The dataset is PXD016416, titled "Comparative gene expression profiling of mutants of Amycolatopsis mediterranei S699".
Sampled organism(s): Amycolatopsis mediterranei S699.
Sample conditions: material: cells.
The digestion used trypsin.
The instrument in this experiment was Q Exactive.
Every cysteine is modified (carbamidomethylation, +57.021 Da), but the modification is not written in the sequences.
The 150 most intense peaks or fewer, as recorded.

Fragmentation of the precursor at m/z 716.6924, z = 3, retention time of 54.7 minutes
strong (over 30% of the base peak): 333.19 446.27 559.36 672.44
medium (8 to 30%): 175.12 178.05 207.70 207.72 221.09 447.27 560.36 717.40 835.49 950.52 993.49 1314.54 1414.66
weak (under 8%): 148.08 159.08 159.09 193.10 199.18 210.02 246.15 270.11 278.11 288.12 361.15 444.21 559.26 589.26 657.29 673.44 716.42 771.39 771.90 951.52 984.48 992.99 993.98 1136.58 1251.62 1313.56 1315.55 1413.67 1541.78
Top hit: YGGTEVKYNGEDYLILSAR
Match confidence: almost certain
Modifications: none
Chemical formula: C96H146N24O32
Calculated mass: 2147.0535 Da
Mass error: +0.9 ppm
Backbone bonds with an ion: 14 of 18
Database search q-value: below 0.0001
From protein: Co-chaperonin GroES (groES, A0A9R0U660)
Residues: 72-90
Order taken from the database: T4-V6, Y8-N9, G10-E11
Fragment matches: y1 175.12, y2 246.15, y3 333.19, y4 446.27, y5 559.36, y6 672.44, y7 835.49, y8 950.52, y10 1136.58, y12 1413.67, y13 1541.78, y13 2+ 771.39, y18 2+ 992.99, b2 221.09, b3 278.11, b12 1313.56, b12 2+ 657.29, y18-NH3 2+ 984.48, b4-H2O 361.15, b6-H2O 589.26, a2 193.10, GT internal 159.08, y4 iso1 447.27, y5 iso1 560.36, y6 iso1 673.44, y8 iso1 951.52